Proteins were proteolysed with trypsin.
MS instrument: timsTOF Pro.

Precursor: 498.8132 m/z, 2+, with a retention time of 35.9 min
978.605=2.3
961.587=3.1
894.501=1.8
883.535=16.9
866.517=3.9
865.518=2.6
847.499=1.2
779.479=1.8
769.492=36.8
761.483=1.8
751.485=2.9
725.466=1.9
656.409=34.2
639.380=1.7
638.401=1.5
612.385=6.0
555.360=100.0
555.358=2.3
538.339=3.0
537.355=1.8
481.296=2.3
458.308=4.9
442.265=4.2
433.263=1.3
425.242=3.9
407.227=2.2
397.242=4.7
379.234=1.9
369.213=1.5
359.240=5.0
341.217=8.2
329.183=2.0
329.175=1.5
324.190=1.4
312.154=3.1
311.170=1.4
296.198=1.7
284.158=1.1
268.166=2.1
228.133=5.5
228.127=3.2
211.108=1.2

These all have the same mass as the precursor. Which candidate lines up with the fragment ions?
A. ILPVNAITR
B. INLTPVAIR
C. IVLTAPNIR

INLTPVAIR, option B. For the b and y ions, the match counts are 2 for A, 9 for B and 2 for C.

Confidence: confident
Annotation: 359.240 is y3 +AIR, 458.308 is y4 +V, 555.360 is y5 +P, 656.409 is y6 +T, 769.492 is y7 +L, 883.535 is y8 +N, 228.133 is b2 +IN, 341.217 is b3 +L, 442.265 is b4 +T, 538.339 is y5-NH3, 638.401 is y6-H2O, 639.380 is y6-NH3, 751.485 is y7-H2O, 865.518 is y8-H2O, 433.263 is y8-H2O^2, 211.108 is b2-NH3, 324.190 is b3-NH3, 425.242 is b4-NH3, 268.166 is int. PVA, 311.170 is int. NLT-H2O, 329.183 is int. NLT, 369.213 is int. TPVA